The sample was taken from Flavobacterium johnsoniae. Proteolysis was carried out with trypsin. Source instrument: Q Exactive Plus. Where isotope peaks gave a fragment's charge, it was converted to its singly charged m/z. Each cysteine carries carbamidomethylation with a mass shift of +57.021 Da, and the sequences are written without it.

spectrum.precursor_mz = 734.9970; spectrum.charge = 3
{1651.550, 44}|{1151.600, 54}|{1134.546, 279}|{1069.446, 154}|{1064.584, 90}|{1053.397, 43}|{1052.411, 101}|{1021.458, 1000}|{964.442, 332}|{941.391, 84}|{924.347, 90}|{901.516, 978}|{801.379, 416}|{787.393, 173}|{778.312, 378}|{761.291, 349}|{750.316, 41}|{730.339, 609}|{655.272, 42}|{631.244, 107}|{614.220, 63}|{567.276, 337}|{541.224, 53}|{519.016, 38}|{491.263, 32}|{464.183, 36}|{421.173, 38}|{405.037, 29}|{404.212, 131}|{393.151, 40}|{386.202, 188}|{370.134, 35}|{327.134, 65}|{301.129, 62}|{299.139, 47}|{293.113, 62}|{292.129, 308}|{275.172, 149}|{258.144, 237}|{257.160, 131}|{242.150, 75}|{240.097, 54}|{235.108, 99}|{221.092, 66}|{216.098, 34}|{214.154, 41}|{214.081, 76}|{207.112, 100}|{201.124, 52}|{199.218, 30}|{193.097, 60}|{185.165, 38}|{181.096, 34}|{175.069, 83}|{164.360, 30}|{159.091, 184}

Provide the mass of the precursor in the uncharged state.
A neutral mass of 2201.969 Da follows from (m/z − 1.00728) × 3.

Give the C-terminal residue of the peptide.
K = lysine.

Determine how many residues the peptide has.
17 residues.

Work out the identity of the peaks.
imm. W = 159.091, int GY-CO = 193.097, int YA-CO = 207.112, int QL-CO = 214.154, int NT = 216.098, int GY = 221.092, int YA = 235.108, int QL = 242.150, y2-H2O = 257.160, y2-NH3 = 258.144, y2 = 275.172, int YQ = 292.129, int YE = 293.113, int YY-CO = 299.139, b2 = 301.129, int YY = 327.134, y3-H2O = 386.202, y3 = 404.212, int YEQ = 421.173, y4 = 567.276, b5-NH3 = 614.220, b5 = 631.244, y5 = 730.339, a6 = 750.316, b6-NH3 = 761.291, b6 = 778.312, y6 = 801.379, b7-NH3 = 924.347, b7 = 941.391, y7 = 964.442, y8 = 1021.458, b8-NH3 = 1052.411, b8 = 1069.446, y9 = 1134.546

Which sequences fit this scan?
WNNTDFYQLGYAYYEQK (confidence 0.99)

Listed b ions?
b2, b5, b6, b7 and b8.

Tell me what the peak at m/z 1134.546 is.
m/z 1134.546: y9, the last 9 residues (LGYAYYEQK), charge 1+.

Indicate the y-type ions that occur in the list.
y2, y3, y4, y5, y6, y7, y8 and y9.

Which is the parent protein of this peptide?
Ancillary SecYEG translocon subunit/Cell division coordinator CpoB TPR domain-containing protein (BKM63_12280, A0A1J7BRK3), residues 277 to 293; it is shared, with other genes numbering 1.